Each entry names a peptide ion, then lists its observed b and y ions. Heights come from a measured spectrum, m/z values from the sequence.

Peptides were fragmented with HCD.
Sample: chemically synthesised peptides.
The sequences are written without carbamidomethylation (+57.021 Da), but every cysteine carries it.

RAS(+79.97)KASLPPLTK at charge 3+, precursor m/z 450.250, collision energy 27
m/z 555.350 intensidad 100 y5
m/z 278.179 intensidad 38 y5^2+
m/z 458.297 intensidad 19 y4
m/z 755.466 intensidad 14 y7
m/z 147.113 intensidad 11 y1
m/z 228.146 intensidad 11 b2
m/z 668.434 intensidad 9 y6
m/z 248.160 intensidad 6 y2
m/z 523.239 intensidad 5 b4
m/z 397.700 intensidad 4 b7^2+
m/z 794.392 intensidad 3 b7
m/z 826.503 intensidad 3 y8
m/z 297.642 intensidad 2 b5^2+
m/z 341.158 intensidad 1 b6^2+
m/z 361.245 intensidad 1 y3
m/z 494.752 intensidad 1 b9^2+

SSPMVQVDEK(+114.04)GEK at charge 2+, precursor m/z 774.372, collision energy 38
m/z 1145.580 intensidad 100 y9
m/z 819.384 intensidad 93 y6
m/z 575.315 intensidad 87 y4
m/z 1046.511 intensidad 83 y8
m/z 918.453 intensidad 80 y7
m/z 704.357 intensidad 49 y5
m/z 333.177 intensidad 48 y3
m/z 272.124 intensidad 35 b3
m/z 403.165 intensidad 34 b4
m/z 1276.620 intensidad 23 y10
m/z 147.113 intensidad 22 y1

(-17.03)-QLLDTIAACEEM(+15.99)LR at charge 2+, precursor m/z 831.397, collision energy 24
m/z 995.428 intensidad 100 y8
m/z 924.391 intensidad 56 y7
m/z 554.282 intensidad 46 b5
m/z 853.354 intensidad 42 y6
m/z 738.403 intensidad 27 b7
m/z 667.366 intensidad 21 b6
m/z 1108.513 intensidad 18 y9
m/z 809.440 intensidad 13 b8
m/z 693.324 intensidad 11 y5
m/z 453.234 intensidad 7 b4
m/z 175.119 intensidad 6 y1
m/z 435.238 intensidad 6 y3
m/z 564.281 intensidad 6 y4
m/z 288.203 intensidad 5 y2
m/z 338.207 intensidad 5 b3
m/z 1209.560 intensidad 5 y10
m/z 719.339 intensidad 3 y12^2+
m/z 605.284 intensidad 2 y10^2+
m/z 662.797 intensidad 2 y11^2+

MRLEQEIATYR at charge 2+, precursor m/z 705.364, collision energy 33
m/z 175.119 intensidad 100 y1
m/z 1122.579 intensidad 71 y9
m/z 787.377 intensidad 61 b6
m/z 880.452 intensidad 60 y7
m/z 623.351 intensidad 48 y5
m/z 530.276 intensidad 43 b4
m/z 1009.495 intensidad 36 y8
m/z 510.267 intensidad 34 y4
m/z 971.498 intensidad 33 b8
m/z 288.149 intensidad 32 b2
m/z 900.461 intensidad 29 b7
m/z 1072.546 intensidad 28 b9
m/z 752.394 intensidad 27 y6
m/z 1235.609 intensidad 22 b10
m/z 338.182 intensidad 17 y2
m/z 439.230 intensidad 15 y3
m/z 639.844 intensidad 12 y10^2+
m/z 658.334 intensidad 10 b5
m/z 394.192 intensidad 8 b6^2+
m/z 401.233 intensidad 6 b3
m/z 486.253 intensidad 5 b8^2+
m/z 450.734 intensidad 4 b7^2+
m/z 536.776 intensidad 4 b9^2+

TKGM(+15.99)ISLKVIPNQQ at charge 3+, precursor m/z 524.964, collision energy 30
m/z 544.331 intensidad 100 b10^2+
m/z 147.076 intensidad 80 y1
m/z 487.789 intensidad 38 b9^2+
m/z 486.231 intensidad 26 y4
m/z 649.879 intensidad 21 b12^2+
m/z 747.407 intensidad 14 b7
m/z 230.150 intensidad 13 b2
m/z 547.291 intensidad 13 b5
m/z 713.908 intensidad 13 b13^2+
m/z 1087.654 intensidad 13 b10
m/z 592.857 intensidad 9 b11^2+
m/z 275.135 intensidad 8 y2
m/z 438.255 intensidad 8 b8^2+
m/z 875.502 intensidad 8 b8
m/z 974.570 intensidad 6 b9
m/z 317.665 intensidad 5 b6^2+
m/z 634.323 intensidad 5 b6
m/z 434.207 intensidad 4 b4
m/z 389.178 intensidad 2 y3
m/z 643.860 intensidad 2 y11^2+
m/z 287.171 intensidad 1 b3

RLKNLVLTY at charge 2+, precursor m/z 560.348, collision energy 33
m/z 283.129 intensidad 100 y2
m/z 724.483 intensidad 99 b6
m/z 837.567 intensidad 82 b7
m/z 182.081 intensidad 56 y1
m/z 625.414 intensidad 41 b5
m/z 362.745 intensidad 15 b6^2+
m/z 512.330 intensidad 13 b4
m/z 469.811 intensidad 10 b8^2+
m/z 313.211 intensidad 9 b5^2+
m/z 398.287 intensidad 8 b3
m/z 419.287 intensidad 8 b7^2+
m/z 938.615 intensidad 7 b8
m/z 396.213 intensidad 6 y3
m/z 270.192 intensidad 4 b2

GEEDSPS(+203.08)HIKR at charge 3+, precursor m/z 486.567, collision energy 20
m/z 636.315 intensidad 100 y9^2+
m/z 187.071 intensidad 36 b2
m/z 571.794 intensidad 30 y8^2+
m/z 514.280 intensidad 13 y7^2+
m/z 470.764 intensidad 7 y6^2+
m/z 316.114 intensidad 4 b3
m/z 431.141 intensidad 3 b4
m/z 518.173 intensidad 2 b5
m/z 175.119 intensidad 1 y1